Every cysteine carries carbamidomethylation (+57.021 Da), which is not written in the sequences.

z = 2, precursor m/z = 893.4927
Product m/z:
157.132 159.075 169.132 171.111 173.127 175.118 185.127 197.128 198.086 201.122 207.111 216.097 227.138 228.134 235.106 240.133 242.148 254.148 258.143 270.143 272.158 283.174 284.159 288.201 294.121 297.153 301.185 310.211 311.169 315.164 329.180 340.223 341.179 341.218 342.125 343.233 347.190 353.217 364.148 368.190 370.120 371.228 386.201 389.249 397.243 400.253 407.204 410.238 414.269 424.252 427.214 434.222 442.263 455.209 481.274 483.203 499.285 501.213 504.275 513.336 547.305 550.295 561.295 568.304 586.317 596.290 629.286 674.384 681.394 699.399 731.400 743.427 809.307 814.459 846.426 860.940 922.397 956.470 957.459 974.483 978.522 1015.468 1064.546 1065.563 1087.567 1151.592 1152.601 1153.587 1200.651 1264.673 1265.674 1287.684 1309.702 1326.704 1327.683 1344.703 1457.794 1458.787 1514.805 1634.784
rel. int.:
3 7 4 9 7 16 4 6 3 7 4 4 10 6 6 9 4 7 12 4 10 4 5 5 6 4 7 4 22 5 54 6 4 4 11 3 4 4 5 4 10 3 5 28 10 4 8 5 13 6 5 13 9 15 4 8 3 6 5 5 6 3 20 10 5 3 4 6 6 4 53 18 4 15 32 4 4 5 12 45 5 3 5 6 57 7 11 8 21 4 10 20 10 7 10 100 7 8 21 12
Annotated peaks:
175.118: y1+
288.201: y2+
389.249: y3+
504.275: y4+
561.295: y5+
674.384: y6+
731.400: y7+
846.426: y8+
974.483: y9+
1087.567: y10+
1200.651: y11+
1287.684: y12+
1344.703: y13+
1457.794: y14+
1514.805: y15+
159.075: b2+
272.158: b3+
329.180: b4+
442.263: b5+
499.285: b6+
586.317: b7+
699.399: b8+
956.470: y9-H2O+
957.459: y9-NH3+
1326.704: y13-H2O+
1327.683: y13-NH3+
254.148: b3-H2O+
311.169: b4-H2O+
424.252: b5-H2O+
481.274: b6-H2O+
568.304: b7-H2O+
681.394: b8-H2O+
1264.673: b14-H2O+
1265.674: b14-NH3+
301.185: a4+
414.269: a5+
157.132: int. AI-CO
171.111: int. IG
173.127: int. SL-CO
185.127: int. AI
201.122: int. SL
228.134: int. GIG
240.133: int. IGS-H2O
242.148: int. LQ
258.143: int. IGS
315.164: int. GIGS
341.218: int. IGIG
371.228: int. IGSL
1458.787: y14+ isotope
Best candidate: SAIGIGSLLQDGLGDTIR (confident)
Elemental formula: C76H132N22O27
Precursor error: +4.3 ppm
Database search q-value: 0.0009
Residues whose order the peaks leave open: S1-A2

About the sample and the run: Enzyme used for proteolysis: trypsin. Instrument: Q Exactive.